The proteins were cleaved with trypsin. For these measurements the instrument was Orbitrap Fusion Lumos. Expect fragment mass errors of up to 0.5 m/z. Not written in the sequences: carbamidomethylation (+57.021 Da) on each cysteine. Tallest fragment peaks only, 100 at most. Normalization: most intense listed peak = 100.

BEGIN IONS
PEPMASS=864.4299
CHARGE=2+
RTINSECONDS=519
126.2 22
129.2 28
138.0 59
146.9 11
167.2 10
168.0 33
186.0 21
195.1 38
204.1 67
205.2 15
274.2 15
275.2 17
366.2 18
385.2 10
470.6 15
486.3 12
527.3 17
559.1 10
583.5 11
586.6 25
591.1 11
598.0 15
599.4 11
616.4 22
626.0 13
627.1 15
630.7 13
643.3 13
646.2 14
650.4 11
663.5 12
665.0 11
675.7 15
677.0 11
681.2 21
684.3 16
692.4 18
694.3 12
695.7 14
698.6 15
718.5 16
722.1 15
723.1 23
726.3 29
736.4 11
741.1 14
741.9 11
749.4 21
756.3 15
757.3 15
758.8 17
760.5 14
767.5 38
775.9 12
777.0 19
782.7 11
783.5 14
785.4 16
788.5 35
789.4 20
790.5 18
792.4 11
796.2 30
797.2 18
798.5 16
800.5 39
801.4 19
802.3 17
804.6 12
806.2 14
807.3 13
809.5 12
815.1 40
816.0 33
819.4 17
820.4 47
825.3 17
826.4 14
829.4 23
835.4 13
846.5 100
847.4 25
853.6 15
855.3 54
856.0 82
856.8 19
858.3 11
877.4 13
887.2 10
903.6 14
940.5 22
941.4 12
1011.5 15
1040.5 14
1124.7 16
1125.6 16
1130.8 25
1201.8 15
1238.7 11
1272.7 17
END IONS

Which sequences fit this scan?
HGTCAAQVDALNSQKK
Match probability: 99%

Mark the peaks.
275.2 is y2; 788.5 is y7; 903.6 is y8; 1201.8 is y11; 1272.7 is y12; 767.5 is y14++; 195.1 is b2; 527.3 is b5; 726.3 is b7; 940.5 is b9; 1011.5 is b10; 129.2 is y1-H2O; 167.2 is a2; 855.3 is precursor-H2O++; 789.4 is y7 M+1; 941.4 is b9 M+1

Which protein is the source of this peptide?
Ribonuclease T2 (RNASET2, O00584), residues 118 to 133.

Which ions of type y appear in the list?
y2, y7, y8, y11, y12 and y14.